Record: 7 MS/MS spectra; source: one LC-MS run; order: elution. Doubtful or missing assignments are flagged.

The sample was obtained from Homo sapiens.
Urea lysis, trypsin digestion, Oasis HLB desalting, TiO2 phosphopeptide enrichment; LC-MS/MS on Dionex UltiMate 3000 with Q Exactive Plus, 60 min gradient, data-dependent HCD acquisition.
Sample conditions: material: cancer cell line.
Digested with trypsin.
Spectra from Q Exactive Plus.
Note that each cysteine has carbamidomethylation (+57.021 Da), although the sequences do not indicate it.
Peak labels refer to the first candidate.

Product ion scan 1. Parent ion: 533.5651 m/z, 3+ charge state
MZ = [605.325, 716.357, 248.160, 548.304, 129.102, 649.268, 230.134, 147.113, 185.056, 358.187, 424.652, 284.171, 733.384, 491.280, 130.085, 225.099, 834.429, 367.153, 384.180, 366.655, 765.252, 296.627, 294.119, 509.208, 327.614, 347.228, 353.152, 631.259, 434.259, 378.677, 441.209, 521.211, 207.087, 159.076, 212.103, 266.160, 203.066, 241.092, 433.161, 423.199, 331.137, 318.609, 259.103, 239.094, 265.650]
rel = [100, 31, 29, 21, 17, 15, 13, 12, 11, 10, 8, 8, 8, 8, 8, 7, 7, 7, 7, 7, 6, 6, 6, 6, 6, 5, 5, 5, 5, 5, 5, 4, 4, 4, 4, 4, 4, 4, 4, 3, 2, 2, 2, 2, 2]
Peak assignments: 147.113 y1 +K, 248.160 y2 +T, 347.228 y3 +V, 434.259 y4 +S, 491.280 y5 +G, 548.304 y6 +G, 605.325 y7 +G, 733.384 y8 +Q, 834.429 y9 +T, 159.076 b2 +AS, 765.252 b7, 129.102 y1-H2O, 130.085 y1-NH3, 265.650 y6-H2O++, 716.357 y8-NH3, 358.187 y8-H2O++, 424.652 b8-H2O++, 207.087 int SH-H2O, 225.099 int SH, 259.103 int GGGS
Proposed sequence: ASSHS[Phospho]SQTQGGGSVTK
Posterior probability: 40%
Other candidates: ASS[Phospho]HSSQTQGGGSVTK (prob. 25%); ASSHSS[Phospho]QTQGGGSVTK (prob. 25%); AS[Phospho]SHSSQTQGGGSVTK (prob. 5%)

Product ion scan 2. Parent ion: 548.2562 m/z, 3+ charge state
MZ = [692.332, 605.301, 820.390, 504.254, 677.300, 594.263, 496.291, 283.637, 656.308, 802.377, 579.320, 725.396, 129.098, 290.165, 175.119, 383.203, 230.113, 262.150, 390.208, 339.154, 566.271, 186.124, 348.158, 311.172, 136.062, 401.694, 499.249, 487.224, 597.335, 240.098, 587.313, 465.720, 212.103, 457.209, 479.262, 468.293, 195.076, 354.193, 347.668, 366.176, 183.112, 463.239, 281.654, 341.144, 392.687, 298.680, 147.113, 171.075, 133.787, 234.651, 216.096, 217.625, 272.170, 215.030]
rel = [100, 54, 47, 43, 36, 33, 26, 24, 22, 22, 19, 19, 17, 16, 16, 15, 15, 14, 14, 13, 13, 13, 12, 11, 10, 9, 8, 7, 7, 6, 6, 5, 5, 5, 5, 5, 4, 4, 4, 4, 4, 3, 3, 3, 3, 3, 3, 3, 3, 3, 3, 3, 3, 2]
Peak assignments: 175.119 y1 +R, 262.150 y2 +S, 390.208 y3 +Q, 504.254 y4 +N, 605.301 y5 +T, 692.332 y6 +S, 820.390 y7 +Q, 186.124 b2 +KG, 594.263 b5 +S[Phospho]QI, 348.158 b6++ +T, 487.224 y4-NH3, 802.377 y7-H2O, 401.694 y7-H2O++, 465.720 y8-H2O++, 383.203 b4-H3PO4, 496.291 b5-H3PO4, 597.335 b6-H3PO4, 677.300 b6-H2O, 339.154 b6-H2O++, 725.396 b7-H3PO4, 566.271 a5, 212.103 int TQ-H2O, 216.096 int QS, 230.113 int TQ
Proposed sequence: KGS[Phospho]QITQQSTNQSR
Posterior probability: 99%

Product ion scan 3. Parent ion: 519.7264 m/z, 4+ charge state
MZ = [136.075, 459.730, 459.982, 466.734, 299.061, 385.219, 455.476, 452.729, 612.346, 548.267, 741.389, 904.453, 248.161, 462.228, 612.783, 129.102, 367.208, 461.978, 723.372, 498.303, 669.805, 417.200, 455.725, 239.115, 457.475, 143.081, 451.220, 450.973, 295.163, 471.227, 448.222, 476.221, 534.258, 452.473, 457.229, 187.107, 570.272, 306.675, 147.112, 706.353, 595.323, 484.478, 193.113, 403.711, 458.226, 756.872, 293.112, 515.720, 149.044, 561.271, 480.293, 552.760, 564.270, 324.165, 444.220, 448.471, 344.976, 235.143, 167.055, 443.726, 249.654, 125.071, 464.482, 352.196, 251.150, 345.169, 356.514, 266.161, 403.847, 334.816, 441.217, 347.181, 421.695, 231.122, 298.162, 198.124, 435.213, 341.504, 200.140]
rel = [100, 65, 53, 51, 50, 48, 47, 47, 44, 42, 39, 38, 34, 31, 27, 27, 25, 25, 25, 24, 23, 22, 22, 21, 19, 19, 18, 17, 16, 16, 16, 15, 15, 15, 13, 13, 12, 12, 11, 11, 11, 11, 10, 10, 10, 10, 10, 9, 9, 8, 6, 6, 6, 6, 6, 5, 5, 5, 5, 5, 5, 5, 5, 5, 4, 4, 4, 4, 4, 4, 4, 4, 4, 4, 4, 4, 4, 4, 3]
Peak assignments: 147.112 y1 +K, 248.161 y2 +T, 385.219 y3 +H, 193.113 y3++, 498.303 y4 +L, 249.654 y4++, 612.346 y5 +N, 306.675 y5++, 741.389 y6 +E, 904.453 y7 +Y, 452.729 y7++, 756.872 y12++, 129.102 y1-H2O, 367.208 y3-H2O, 480.293 y4-H2O, 595.323 y5-NH3, 298.162 y5-NH3++, 723.372 y6-H2O, 443.726 y7-H2O++, 444.220 y7-NH3++, 352.196 int LHT, 136.075 Imm-Y
Proposed sequence: T[Phospho]S[Phospho]SKHKEDVYENLHTK
Posterior probability: 45%
Other candidates: TS[Phospho]S[Phospho]KHKEDVYENLHTK (prob. 30%); T[Phospho]SS[Phospho]KHKEDVYENLHTK (prob. 25%)

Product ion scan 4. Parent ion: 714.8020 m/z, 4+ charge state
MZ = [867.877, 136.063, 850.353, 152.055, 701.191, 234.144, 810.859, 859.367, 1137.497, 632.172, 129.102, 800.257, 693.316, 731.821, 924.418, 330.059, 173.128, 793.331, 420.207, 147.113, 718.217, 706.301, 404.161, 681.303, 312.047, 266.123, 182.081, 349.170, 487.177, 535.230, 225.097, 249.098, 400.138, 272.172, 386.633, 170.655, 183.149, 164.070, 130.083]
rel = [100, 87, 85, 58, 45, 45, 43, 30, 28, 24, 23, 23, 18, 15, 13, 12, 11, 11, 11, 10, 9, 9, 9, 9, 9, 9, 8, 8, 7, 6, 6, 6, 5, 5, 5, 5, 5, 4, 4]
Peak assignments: 147.113 y1 +K, 234.144 y2 +S, 349.170 y3 +D, 420.207 y4 +A, 535.230 y5 +D, 706.301 y7 +GN, 793.331 y8 +S, 850.353 y9 +G, 1137.497 y12 +SSI, 681.303 y14++ +SH, 731.821 y15++ +T, 810.859 y17++ +SA, 867.877 y18++ +N, 924.418 y19++ +I, 266.123 b2 +QH, 129.102 y1-H2O, 859.367 y18-NH3++, 249.098 b2-NH3, 632.172 b5-NH3, 718.217 b6-H2O, 225.097 int SH
Proposed sequence: QHS[Phospho]SESVSSINSATSHSSIGSGNDADSK
Posterior probability: 45%
Other candidates: QHSS[Phospho]ESVSSINSATSHSSIGSGNDADSK (prob. 30%); QHSSES[Phospho]VSSINSATSHSSIGSGNDADSK (prob. 15%)

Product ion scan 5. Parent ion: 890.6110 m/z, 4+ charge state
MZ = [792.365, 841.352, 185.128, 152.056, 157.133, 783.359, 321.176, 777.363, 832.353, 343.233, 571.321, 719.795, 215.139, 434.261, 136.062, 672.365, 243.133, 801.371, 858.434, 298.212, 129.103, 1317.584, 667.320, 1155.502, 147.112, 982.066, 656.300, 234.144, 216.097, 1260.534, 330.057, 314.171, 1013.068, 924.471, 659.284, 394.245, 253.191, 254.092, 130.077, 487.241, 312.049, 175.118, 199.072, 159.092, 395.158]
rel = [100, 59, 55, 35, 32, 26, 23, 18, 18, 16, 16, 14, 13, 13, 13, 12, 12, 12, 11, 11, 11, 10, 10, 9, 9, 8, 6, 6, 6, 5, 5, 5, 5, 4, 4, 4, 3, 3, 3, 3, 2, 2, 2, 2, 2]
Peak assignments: 147.112 y1 +K, 234.144 y2 +S, 321.176 y3 +S, 434.261 y4 +L, 571.321 y5 +H, 672.365 y6 +T, 858.434 y7 +W, 487.241 y8++ +D, 1260.534 y11 +GDD, 1317.584 y12 +G, 659.284 y12++, 185.128 b2 +IA, 298.212 b3 +L, 129.103 y1-H2O, 157.133 a2, 314.171 int ALE, 159.092 Imm-W
Proposed sequence: IALESEGRPEEQMES[Phospho]DNCSGGDDDWTHLSSK
Posterior probability: 40%
Other candidates: IALES[Phospho]EGRPEEQMESDNCSGGDDDWTHLSSK (prob. 30%); IALESEGRPEEQMESDNCS[Phospho]GGDDDWTHLSSK (prob. 20%)

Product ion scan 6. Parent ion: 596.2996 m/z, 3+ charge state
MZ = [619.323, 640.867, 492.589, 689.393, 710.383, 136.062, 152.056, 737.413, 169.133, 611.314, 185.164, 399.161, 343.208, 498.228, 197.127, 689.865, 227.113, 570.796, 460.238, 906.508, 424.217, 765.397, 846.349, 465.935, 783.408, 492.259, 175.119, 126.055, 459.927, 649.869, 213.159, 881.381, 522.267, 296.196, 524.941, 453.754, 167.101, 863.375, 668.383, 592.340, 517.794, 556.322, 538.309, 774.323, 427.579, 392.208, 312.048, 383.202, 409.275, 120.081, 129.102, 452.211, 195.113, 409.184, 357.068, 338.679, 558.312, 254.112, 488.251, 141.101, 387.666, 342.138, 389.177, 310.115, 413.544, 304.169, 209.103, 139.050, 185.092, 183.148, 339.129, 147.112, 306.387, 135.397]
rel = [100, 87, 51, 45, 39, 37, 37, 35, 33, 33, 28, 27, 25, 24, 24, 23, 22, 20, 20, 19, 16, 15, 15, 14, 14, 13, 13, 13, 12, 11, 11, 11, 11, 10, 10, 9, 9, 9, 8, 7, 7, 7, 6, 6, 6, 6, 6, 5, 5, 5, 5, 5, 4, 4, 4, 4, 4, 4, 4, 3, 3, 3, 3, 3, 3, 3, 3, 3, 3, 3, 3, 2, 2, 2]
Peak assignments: 227.113 y2 +HA, 342.138 y3 +D, 399.161 y4 +G, 498.228 y5 +V, 611.314 y6 +L, 710.383 y7 +V, 906.508 y9 +PV, 453.754 y9++, 556.322 b5, 881.381 b8 +S[Phospho]SA, 209.103 y2-H2O, 538.309 b5-H2O, 783.408 b8-H3PO4, 863.375 b8-H2O, 392.208 b8-H3PO4++, 296.196 int PVV, 310.115 int GDH, 409.184 int VGDH
Proposed sequence: QRASLS[Phospho]SAPVVLVGDHA
Posterior probability: 65%
Other candidates: QRASLSS[Phospho]APVVLVGDHA (prob. 20%); QRAS[Phospho]LSSAPVVLVGDHA (prob. 10%)

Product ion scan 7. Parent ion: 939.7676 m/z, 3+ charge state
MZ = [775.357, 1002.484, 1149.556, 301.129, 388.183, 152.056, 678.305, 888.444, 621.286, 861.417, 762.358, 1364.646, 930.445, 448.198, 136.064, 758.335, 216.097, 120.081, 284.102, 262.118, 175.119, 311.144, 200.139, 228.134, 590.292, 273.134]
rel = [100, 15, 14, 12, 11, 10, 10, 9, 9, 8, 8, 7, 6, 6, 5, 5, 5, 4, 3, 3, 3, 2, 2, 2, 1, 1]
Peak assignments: 175.119 y1 +R, 621.286 y5, 311.144 y5++, 678.305 y6 +G, 775.357 y7 +P, 388.183 y7++, 888.444 y8 +L, 1002.484 y9 +N, 1149.556 y10 +F, 1364.646 y12 +SQ, 301.129 b2 +YH, 448.198 b3 +F, 762.358 b6 +SNL, 861.417 b7 +V, 758.335 y7-NH3, 930.445 b8-H3PO4, 273.134 a2, 200.139 int NL-CO, 216.097 int TN, 228.134 int NL, 262.118 int FN, 120.081 Imm-F
Proposed sequence: YHFSNLVS[Phospho]PTNLSQFNLPGPSMMR
Posterior probability: 90%
Other candidates: YHFSNLVSPT[Phospho]NLSQFNLPGPSMMR (prob. 5%)